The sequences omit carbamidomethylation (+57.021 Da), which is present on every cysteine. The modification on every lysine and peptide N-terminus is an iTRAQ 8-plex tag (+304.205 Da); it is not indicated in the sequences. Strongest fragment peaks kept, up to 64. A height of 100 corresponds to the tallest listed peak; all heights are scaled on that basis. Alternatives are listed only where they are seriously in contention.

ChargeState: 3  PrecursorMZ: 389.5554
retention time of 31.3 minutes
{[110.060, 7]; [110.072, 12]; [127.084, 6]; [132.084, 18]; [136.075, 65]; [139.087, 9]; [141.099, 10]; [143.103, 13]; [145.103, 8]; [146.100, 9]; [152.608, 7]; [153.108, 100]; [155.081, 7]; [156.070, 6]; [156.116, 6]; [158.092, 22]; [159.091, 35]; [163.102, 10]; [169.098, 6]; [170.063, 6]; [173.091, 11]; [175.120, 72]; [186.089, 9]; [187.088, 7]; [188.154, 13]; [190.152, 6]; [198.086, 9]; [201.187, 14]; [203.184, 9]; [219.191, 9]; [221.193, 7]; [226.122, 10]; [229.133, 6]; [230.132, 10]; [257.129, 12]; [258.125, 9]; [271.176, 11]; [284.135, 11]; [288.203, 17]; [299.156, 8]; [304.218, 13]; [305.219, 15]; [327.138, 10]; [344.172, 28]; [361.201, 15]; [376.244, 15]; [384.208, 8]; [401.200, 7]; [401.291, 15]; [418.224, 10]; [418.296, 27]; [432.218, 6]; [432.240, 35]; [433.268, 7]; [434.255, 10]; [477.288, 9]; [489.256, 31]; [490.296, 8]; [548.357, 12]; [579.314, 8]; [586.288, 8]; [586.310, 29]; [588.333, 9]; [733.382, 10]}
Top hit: IYPAGWR
Est. probability: 99%
Competing matches: none close
Mods: only the fixed ones; Molecular formula: C49[13C]7H83N14[15N]O12; Monoisotopic mass: 1165.6551 Da; Precursor mass error: -9.2 ppm; Matched intensity: 35%; Cleavages seen: 6 of 6; Source protein: Phosphoinositide phospholipase C (PLCD1, A0ABI7WPV0); Position in protein: 571-577; Precursor neutral mass: 1165.644 Da; Residues whose order the peaks leave open: none
Fragment matches:
{[110.060, 7] <unknown>; [110.072, 12] <unknown>; [127.084, 6] <unknown>; [132.084, 18] <unknown>; [136.075, 65] <imm Y>; [139.087, 9] <unknown>; [141.099, 10] <unknown>; [143.103, 13] <unknown>; [145.103, 8] <unknown>; [146.100, 9] <unknown>; [152.608, 7] <unknown>; [153.108, 100] <unknown>; [155.081, 7] <unknown>; [156.070, 6] <unknown>; [156.116, 6] <unknown>; [158.092, 22] <y1-NH3>; [159.091, 35] <imm W>; [163.102, 10] <unknown>; [169.098, 6] <unknown>; [170.063, 6] <unknown>; [173.091, 11] <unknown>; [175.120, 72] <y1>; [186.089, 9] <unknown>; [187.088, 7] <unknown>; [188.154, 13] <unknown>; [190.152, 6] <unknown>; [198.086, 9] <unknown>; [201.187, 14] <unknown>; [203.184, 9] <unknown>; [219.191, 9] <unknown>; [221.193, 7] <unknown>; [226.122, 10] <unknown>; [229.133, 6] <unknown>; [230.132, 10] <unknown>; [257.129, 12] <unknown>; [258.125, 9] <unknown>; [271.176, 11] <unknown>; [284.135, 11] <unknown>; [288.203, 17] <unknown>; [299.156, 8] <unknown>; [304.218, 13] <unknown>; [305.219, 15] <unknown>; [327.138, 10] <unknown>; [344.172, 28] <y2-NH3>; [361.201, 15] <y2>; [376.244, 15] <unknown>; [384.208, 8] <unknown>; [401.200, 7] <y3-NH3>; [401.291, 15] <unknown>; [418.224, 10] <y3>; [418.296, 27] <b1>; [432.218, 6] <unknown>; [432.240, 35] <unknown>; [433.268, 7] <unknown>; [434.255, 10] <unknown>; [477.288, 9] <unknown>; [489.256, 31] <y4>; [490.296, 8] <unknown>; [548.357, 12] <unknown>; [579.314, 8] <unknown>; [586.288, 8] <unknown>; [586.310, 29] <y5>; [588.333, 9] <unknown>; [733.382, 10] <unknown>}

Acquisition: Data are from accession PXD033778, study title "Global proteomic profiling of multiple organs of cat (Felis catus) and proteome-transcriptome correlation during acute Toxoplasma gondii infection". This one is from Felis catus. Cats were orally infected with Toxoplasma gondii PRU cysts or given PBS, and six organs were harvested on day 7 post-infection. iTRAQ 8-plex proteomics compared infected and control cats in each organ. Recorded for this sample: time: 7 days post-infection. Digestion: trypsin. What were the spectra measured on? TripleTOF 5600.